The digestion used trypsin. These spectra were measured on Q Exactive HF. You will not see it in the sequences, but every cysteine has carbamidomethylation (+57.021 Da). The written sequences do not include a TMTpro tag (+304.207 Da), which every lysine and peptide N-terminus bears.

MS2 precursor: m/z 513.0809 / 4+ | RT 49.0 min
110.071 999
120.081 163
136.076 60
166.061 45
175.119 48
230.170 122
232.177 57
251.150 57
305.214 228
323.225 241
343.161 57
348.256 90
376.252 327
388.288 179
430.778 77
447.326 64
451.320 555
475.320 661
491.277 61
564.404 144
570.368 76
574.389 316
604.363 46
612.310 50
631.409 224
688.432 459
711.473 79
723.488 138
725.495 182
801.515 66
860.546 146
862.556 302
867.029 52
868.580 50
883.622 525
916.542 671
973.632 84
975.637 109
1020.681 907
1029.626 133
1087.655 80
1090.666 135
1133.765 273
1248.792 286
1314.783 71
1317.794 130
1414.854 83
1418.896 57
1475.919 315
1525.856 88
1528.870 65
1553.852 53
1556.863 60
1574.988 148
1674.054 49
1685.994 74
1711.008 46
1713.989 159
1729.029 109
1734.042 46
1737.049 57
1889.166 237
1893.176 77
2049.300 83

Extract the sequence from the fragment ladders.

In neutral form, the 4+ precursor at m/z 513.0809 has a mass of 2048.294 Da.

y series, C-terminal residue first, counted from water plus a proton (19.018):
y1 451.320: +432.302 = K(+304.21)
y2 883.622: +432.302 = K(+304.21)
y3 1020.681: +137.059 = H
y4 1133.765: +113.084 = L/I
y5 1248.792: +115.027 = D
y7 1418.896: +170.104 = a gap consistent with A + V, or G + L/I
y8 1475.919: +57.023 = G
y9 1574.988: +99.069 = V
y10 1674.054: +99.066 = V
From the final y ion to the whole peptide (MH+): 375.25 = A with the terminal +304.21

Stepping through the b ions from the N-terminus, beginning from a proton (1.007):
b1 376.252: +375.245 = A with the terminal +304.21
b2 475.320: +99.068 = V
b3 574.389: +99.069 = V
b4 631.409: +57.020 = G
b5 688.432: +57.023 = G
b6 801.515: +113.083 = L/I
b7 916.542: +115.027 = D
b8 1029.626: +113.084 = L/I
The whole peptide (MH+ - H2O) lies 1001.67 above the last b ion, matching unidentified residues

Peptide match AVVGGLDIHKK; calc. mass 2048.293 Da. These steps cannot tell L from I.

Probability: 0.99
Marked peaks: immonium H (110.071), int(IH) (251.150), intact tag (305.214), int(GGLD) (343.161), a1 (348.256), b1 (376.252), a2 (447.326), y1 (451.320), b2 (475.320), int(HK) (570.368), b3 (574.389), b4 (631.409), b5 (688.432), b6 (801.515), y2 (883.622), b7 (916.542), y3 (1020.681), b8 (1029.626), y4 (1133.765), y5 (1248.792), y7 (1418.896), y8 (1475.919), y9 (1574.988), y10 (1674.054), p (2049.300)